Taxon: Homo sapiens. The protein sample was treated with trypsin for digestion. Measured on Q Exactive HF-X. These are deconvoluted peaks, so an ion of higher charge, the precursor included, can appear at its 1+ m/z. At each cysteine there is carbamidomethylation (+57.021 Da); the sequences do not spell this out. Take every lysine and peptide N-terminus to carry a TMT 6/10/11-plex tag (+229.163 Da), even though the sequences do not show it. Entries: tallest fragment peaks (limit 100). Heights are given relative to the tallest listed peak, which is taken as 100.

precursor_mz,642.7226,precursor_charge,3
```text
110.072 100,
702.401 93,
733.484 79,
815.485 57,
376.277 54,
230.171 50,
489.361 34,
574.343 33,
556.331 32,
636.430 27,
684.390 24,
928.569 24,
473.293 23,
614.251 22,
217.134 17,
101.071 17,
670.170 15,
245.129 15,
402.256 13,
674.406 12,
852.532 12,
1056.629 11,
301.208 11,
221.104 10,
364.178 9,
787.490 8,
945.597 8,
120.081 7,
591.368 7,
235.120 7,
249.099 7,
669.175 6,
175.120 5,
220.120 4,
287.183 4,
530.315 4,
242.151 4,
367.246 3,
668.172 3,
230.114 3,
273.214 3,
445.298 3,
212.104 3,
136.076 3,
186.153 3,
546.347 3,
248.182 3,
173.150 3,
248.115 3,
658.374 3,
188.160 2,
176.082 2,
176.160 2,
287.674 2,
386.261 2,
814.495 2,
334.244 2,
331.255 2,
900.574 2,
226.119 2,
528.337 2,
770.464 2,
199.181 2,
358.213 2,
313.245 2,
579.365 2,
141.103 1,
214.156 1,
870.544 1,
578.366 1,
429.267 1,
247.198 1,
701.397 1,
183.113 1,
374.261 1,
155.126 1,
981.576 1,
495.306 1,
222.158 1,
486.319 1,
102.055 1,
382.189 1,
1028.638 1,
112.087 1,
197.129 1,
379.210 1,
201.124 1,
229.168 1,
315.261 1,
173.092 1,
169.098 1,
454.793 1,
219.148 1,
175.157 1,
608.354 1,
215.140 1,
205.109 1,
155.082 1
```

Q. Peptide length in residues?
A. Length: 13 residues.

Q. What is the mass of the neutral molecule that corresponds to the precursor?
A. A neutral mass of 1925.146 Da follows from (m/z − 1.00728) × 3.

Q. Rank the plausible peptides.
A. ATATQLLQHPFIK
ID confidence: 99%
Close rivals: none

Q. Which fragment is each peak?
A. 110.072 imm(H) | 702.401 b_5 | 733.484 y_4 | 815.485 b_6 | 376.277 y_1 | 230.171 intact tag | 489.361 y_2 | 574.343 b_4 | 556.331 b_4-H2O | 636.430 y_3 | 684.390 b_5-H2O | 928.569 b_7 | 473.293 b_3 | 217.134 internal PF-CO | 101.071 imm(Q) | 245.129 internal PF | 402.256 b_2 | 674.406 a_5 | 1056.629 b_8 | 301.208 b_1 | 787.490 a_6 | 120.081 imm(F) | 235.120 internal HP | 242.151 internal QL | 367.246 y_4²⁺ | 230.114 internal TQ | 273.214 a_1 | 445.298 a_3 | 212.104 internal TQ-H2O | 546.347 a_4 | 900.574 a_7 | 358.213 internal PFI | 214.156 internal QL-CO | 870.544 y_5 | 374.261 a_2 | 981.576 y_6-NH3 | 382.189 internal HPF | 1028.638 a_8 | 379.210 internal LQH | 173.092 internal TA | 155.082 internal TA-H2O

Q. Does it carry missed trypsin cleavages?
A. It has none.

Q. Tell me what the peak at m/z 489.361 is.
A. Peak m/z 489.361 -> y_2: the last 2 residues (IK), charge 1+.

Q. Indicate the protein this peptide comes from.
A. Serine/threonine-protein kinase 3 (STK3, Q13188), residues 267 to 279.

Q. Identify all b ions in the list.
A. b1, b2, b3, b4, b5, b6, b7 and b8.